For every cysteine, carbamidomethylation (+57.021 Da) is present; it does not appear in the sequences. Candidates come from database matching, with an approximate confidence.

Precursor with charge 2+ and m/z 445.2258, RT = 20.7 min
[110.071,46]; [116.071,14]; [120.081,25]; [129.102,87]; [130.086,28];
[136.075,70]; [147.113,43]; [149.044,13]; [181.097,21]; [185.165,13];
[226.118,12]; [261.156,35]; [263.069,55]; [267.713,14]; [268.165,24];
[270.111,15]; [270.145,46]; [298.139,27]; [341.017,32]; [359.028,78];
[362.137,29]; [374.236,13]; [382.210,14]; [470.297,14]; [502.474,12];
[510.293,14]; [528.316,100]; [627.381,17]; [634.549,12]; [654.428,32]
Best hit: M[+15.9949]DVPGLNK
P(correct): 99%
Competing matches: none
Modifications: oxidation on M1
Molecular formula: C37H64N10O13S
Calculated monoisotopic mass: 888.4375 Da
Precursor mass error: -0.5 ppm
Assigned peaks:
y(1)-H2O: 129.102
y(1)-NH3: 130.086
y(1): 147.113
y(2): 261.156
b(2): 263.069
internal-PGL: 268.165
b(3)-CH4SO: 298.139
b(3): 362.137
y(3): 374.236
internal-PGLN: 382.210
y(5): 528.316
y(6): 627.381

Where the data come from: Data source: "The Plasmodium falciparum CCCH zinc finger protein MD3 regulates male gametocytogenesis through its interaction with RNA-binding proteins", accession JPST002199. Conditions of this sample: organism: Plasmodium falciparum. Digestion protease: trypsin. Fragmentation: HCD.